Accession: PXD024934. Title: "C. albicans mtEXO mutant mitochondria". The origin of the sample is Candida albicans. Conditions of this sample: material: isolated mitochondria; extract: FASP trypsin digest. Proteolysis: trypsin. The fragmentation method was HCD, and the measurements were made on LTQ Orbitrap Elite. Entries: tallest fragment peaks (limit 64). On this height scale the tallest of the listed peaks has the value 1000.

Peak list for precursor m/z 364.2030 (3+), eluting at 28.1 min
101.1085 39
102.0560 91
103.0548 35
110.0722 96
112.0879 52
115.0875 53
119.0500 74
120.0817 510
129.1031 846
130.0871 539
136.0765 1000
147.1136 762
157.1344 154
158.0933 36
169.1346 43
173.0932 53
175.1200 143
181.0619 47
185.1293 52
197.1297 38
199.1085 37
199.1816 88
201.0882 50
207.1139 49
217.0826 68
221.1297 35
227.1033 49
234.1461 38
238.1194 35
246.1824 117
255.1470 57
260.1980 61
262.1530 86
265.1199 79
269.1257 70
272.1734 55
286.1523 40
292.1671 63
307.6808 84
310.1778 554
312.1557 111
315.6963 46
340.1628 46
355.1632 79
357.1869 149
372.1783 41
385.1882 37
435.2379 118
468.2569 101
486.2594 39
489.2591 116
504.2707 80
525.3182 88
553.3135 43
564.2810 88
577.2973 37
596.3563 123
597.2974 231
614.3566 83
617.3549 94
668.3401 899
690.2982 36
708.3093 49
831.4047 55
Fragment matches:
147.1136: y1 +K
310.1778: y2 +Y
489.2591: y8²⁺
185.1293: b2 +LA
129.1031: y1-H2O
130.0871: y1-NH3
292.1671: y2-H2O
157.1344: a2
312.1557: int PVD
357.1869: int AER
468.2569: int RPVD
101.1085: Imm-K
102.0560: Imm-E
112.0879: Imm-R-NH3
136.0765: Imm-Y
Best hit: LAERPVDYK [95%]
Molecular formula: C49H79N13O15
Theoretical neutral mass: 1089.5819 Da
Bond coverage: 4 of 8
Protein: Fgr39p (FGR39, A0A1D8PF33)
Position in protein: 50-58
Stretches of unproven order: E3-D7